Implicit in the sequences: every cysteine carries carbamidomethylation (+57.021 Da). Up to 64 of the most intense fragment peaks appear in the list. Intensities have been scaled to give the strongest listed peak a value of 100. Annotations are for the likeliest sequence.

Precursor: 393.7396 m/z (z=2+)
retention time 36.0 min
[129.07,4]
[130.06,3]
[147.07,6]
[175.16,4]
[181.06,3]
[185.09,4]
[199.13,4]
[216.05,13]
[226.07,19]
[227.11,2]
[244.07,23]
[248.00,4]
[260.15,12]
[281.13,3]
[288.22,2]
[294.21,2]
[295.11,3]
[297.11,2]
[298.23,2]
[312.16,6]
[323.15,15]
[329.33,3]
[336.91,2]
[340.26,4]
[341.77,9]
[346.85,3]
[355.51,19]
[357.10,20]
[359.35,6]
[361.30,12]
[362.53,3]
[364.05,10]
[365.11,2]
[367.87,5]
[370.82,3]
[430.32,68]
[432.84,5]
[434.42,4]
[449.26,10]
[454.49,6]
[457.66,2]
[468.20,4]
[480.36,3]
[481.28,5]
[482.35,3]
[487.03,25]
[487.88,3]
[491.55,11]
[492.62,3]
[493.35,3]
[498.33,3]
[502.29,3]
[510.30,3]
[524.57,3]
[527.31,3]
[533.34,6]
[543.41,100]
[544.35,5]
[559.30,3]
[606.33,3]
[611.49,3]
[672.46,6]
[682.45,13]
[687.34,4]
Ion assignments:
147.07  y1
260.15  y2
430.32  y4
543.41  y5
672.46  y6
244.07  b2
357.10  b3
527.31  b5
129.07  y1-H2O
226.07  b2-H2O
510.30  b5-NH3
216.05  a2
544.35  y5 M+1
Best match: NEIGILK
Match probability: 65%
Other contenders: none
Neutral mass: 785.465 Da

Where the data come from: The study covers Mus musculus and Rattus norvegicus. Recorded for this sample: material: brain membrane fraction; treatment: affinity purification with anti-GBRG2; method: Orbitrap Elite, CID top10. The proteins were cleaved with trypsin. Fragment masses are of low resolution, good to about 0.5 m/z.